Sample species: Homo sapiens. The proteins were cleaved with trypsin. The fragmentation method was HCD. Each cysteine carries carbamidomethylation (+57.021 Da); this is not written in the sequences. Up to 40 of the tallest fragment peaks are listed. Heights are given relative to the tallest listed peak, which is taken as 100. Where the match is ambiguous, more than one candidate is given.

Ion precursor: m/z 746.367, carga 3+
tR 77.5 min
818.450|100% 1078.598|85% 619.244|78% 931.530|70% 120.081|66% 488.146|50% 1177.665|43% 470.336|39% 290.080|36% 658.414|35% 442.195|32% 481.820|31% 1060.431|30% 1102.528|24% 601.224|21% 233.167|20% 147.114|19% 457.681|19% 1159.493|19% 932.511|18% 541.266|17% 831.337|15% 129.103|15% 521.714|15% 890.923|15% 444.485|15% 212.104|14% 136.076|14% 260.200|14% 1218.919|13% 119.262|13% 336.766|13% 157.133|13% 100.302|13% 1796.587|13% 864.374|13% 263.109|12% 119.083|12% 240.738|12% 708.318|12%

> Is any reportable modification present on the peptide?
Yes, modified as follows: oxidation on M2.

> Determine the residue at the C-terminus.
Lysine, K.

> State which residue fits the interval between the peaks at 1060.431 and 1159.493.
The separation is 99.062, consistent with valine (V) at residue mass 99.068.

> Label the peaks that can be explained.
818.450 → y7
1078.598 → y9
619.244 → b5
931.530 → y8
120.081 → immonium F
488.146 → b4-H2O
1177.665 → y10
470.336 → y4
658.414 → y6
442.195 → int PDTQ
1060.431 → b9
601.224 → b5-H2O
147.114 → y1
1159.493 → b10
541.266 → int PDTQV
129.103 → y1-H2O
260.200 → y2

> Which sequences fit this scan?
{"EM(ox)NDLPDTQVFICTSPLLK": 0.99}

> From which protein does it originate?
5'(3')-deoxyribonucleotidase, cytosolic type (NT5C, Q8TCD5), residues 86 to 104.